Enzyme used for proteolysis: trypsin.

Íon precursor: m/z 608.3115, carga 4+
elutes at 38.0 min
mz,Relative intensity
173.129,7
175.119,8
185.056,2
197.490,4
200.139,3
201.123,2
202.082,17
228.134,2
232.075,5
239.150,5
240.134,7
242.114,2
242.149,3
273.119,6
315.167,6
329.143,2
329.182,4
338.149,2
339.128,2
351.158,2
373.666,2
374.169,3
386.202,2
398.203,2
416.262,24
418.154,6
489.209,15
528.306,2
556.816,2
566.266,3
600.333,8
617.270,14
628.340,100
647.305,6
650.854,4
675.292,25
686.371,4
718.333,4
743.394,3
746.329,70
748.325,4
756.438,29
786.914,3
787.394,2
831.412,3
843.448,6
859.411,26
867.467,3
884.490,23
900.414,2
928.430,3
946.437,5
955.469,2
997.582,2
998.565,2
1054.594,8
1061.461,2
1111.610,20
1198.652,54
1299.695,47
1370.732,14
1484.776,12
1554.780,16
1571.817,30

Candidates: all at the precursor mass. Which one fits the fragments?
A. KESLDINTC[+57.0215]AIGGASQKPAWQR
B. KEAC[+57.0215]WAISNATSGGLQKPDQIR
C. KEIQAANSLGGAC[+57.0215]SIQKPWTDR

The answer is B.

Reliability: near certain
Labelled peaks:
  175.119 y1 +R
  416.262 y3 +QI
  628.340 y5 +PD
  756.438 y6 +K
  884.490 y7 +Q
  997.582 y8 +L
  1054.594 y9 +G
  1111.610 y10 +G
  1198.652 y11 +S
  1299.695 y12 +T
  1370.732 y13 +A
  1484.776 y14 +N
  1571.817 y15 +S
  329.182 b3 +KEA
  489.209 b4 +C[+57.0215]
  675.292 b5 +W
  338.149 b5 2+
  746.329 b6 +A
  373.666 b6 2+
  859.411 b7 +I
  946.437 b8 +S
  566.266 b10 2+ +NA
  867.467 y7-NH3
  1554.780 y15-NH3
  240.134 b2-H2O
  329.143 b5-H2O 2+
  928.430 b8-H2O
  718.333 a6
  831.412 a7
  173.129 IS-CO internal
  201.123 IS internal
  202.082 SN internal
  228.134 GGL internal
  232.075 AC[+57.0215] internal
  242.149 LQ internal
  273.119 SNA internal
  315.167 ISN internal
  374.169 SNAT internal
  386.202 AISN internal
  418.154 AC[+57.0215]W internal